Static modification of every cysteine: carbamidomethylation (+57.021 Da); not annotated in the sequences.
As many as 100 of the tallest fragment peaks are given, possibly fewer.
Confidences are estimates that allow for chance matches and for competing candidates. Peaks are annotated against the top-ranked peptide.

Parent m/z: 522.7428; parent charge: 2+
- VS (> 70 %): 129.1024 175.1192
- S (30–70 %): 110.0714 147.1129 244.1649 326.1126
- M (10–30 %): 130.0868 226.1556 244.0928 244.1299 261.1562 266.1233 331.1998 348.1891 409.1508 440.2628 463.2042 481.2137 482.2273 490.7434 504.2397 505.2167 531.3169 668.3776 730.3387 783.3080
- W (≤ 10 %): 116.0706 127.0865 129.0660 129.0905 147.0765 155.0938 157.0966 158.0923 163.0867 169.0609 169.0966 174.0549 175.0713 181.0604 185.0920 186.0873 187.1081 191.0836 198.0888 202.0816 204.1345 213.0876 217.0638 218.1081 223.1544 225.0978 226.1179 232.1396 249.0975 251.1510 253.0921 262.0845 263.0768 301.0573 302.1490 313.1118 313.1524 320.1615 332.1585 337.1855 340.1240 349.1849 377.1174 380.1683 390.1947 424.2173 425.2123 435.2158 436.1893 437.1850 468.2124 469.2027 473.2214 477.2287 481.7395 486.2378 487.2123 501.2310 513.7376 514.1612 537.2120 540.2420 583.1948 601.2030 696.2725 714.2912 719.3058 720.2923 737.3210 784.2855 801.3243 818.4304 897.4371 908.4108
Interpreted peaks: 147.11 (y1+ +K); 244.16 (y2+ +P); 331.20 (y3+ +S); 531.32 (y5+ +SI); 668.38 (y6+ +H); 897.44 (y8+ +ND); 262.08 (b2+ +M[+15.9949]N); 377.12 (b3+ +D); 514.16 (b4+ +H); 601.20 (b5+ +S); 714.29 (b6+ +I); 801.32 (b7+ +S); 129.10 (y1-H2O+); 130.09 (y1-NH3+); 226.16 (y2-H2O+); 198.09 (b2-CH4SO+); 583.19 (b5-H2O+); 696.27 (b6-H2O+); 737.32 (b7-CH4SO+); 783.31 (b7-H2O+); 784.29 (b7-NH3+); 490.74 (precursor-CH4SO++); 513.74 (precursor-H2O++); 340.12 (DHS internal); 425.21 (HSIS internal); 110.07 (imm H)
Peptide: M[+15.9949]NDHSISPK, probability 0.99
Source protein: Transferrin (692564, O97158) | Location: 158-166 | Organism: Bombyx mori | Neutral mass: 1043.471 Da | Order taken from the database: none

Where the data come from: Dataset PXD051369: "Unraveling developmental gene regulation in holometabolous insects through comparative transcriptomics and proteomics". Organism: Bombyx mori. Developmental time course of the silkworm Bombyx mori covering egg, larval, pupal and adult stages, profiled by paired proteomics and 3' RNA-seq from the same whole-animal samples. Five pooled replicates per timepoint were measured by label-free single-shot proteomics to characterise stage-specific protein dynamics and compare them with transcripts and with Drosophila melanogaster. Conditions of this sample: material: whole animal; time: egg, freshly laid (white); stage: egg. Digested with trypsin. Data were collected with HCD fragmentation on Orbitrap Exploris 480.